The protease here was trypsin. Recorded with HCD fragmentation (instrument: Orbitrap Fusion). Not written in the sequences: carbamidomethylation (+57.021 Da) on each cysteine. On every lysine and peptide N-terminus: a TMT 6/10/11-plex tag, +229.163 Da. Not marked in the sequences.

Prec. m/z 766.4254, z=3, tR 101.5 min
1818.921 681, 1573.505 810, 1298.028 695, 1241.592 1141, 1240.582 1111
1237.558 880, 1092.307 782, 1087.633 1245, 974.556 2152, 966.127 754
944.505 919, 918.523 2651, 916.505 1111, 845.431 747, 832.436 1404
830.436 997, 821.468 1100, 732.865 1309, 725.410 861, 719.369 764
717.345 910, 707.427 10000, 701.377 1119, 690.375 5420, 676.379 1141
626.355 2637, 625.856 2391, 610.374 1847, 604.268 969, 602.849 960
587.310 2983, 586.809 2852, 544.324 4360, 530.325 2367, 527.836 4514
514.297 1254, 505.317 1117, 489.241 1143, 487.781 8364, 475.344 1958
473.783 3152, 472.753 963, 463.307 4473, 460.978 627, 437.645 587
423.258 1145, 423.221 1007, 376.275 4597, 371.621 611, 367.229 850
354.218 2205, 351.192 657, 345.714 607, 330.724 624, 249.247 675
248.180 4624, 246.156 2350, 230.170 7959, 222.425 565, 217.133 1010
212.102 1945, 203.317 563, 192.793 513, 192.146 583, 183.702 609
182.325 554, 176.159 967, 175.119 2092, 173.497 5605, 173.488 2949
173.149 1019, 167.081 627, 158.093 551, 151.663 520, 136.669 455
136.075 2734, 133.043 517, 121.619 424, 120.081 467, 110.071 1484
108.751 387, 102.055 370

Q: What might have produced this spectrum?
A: KEEEIYEPNPFSK
Estimated probability: 0.99

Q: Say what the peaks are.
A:
102.055 → immonium E
120.081 → immonium F
136.075 → immonium Y
230.170 → whole tag
354.218 → y4++
376.275 → y1
423.258 → b3++
463.307 → y2
487.781 → b4++
544.324 → b5++
610.374 → y3
625.856 → b6++
626.355 → b6++ isotope
690.375 → b7++
707.427 → y4
821.468 → y5
918.523 → y6
974.556 → b4
1087.633 → b5

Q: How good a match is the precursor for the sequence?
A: That is an error of -0.7 ppm, since the calculated m/z is 766.4259.